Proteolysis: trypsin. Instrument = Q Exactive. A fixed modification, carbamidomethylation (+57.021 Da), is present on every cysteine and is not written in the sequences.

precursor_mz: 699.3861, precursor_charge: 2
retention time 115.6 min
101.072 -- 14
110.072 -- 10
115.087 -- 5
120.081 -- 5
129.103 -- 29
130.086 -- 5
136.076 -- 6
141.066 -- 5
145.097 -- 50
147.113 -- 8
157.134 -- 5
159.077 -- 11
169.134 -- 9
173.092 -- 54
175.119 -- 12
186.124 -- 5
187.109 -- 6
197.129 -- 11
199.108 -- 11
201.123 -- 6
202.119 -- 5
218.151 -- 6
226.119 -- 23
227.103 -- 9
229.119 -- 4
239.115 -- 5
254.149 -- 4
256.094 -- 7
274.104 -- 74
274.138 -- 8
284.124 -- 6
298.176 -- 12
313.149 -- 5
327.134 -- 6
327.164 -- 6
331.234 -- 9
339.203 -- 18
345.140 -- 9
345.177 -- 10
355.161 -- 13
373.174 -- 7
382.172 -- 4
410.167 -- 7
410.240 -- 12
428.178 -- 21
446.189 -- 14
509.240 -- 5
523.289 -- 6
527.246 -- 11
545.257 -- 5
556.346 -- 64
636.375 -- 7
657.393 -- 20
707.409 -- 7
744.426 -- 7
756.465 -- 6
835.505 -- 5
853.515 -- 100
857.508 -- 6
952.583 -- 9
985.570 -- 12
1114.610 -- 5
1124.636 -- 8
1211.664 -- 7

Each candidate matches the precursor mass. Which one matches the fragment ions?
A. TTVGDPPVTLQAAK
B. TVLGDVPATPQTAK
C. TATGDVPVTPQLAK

Chosen: C (TATGDVPVTPQLAK).

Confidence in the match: very strong, 99%
Annotation: 101.072 [immonium Q]; 129.103 [y1-H2O]; 130.086 [y1-NH3]; 141.066 [int TG-H2O]; 145.097 [a2]; 147.113 [y1]; 159.077 [int TG]; 169.134 [int VP-CO]; 173.092 [b2]; 197.129 [int VP]; 199.108 [int TP]; 201.123 [y2-NH3]; 218.151 [y2]; 226.119 [int PQ]; 256.094 [int TGD-H2O]; 274.104 [int TGD]; 274.138 [b3]; 298.176 [int PVT]; 313.149 [b4-H2O]; 331.234 [y3]; 339.203 [int PQL]; 345.140 [int ATGD]; 373.174 [int TGDV]; 410.240 [int PQLA]; 428.178 [b5-H2O]; 446.189 [b5]; 523.289 [int PVTPQ]; 527.246 [b6-H2O]; 545.257 [b6]; 556.346 [y5]; 636.375 [int PVTPQL]; 657.393 [y6]; 756.465 [y7]; 835.505 [y8-H2O]; 853.515 [y8]; 952.583 [y9]; 1124.636 [y11]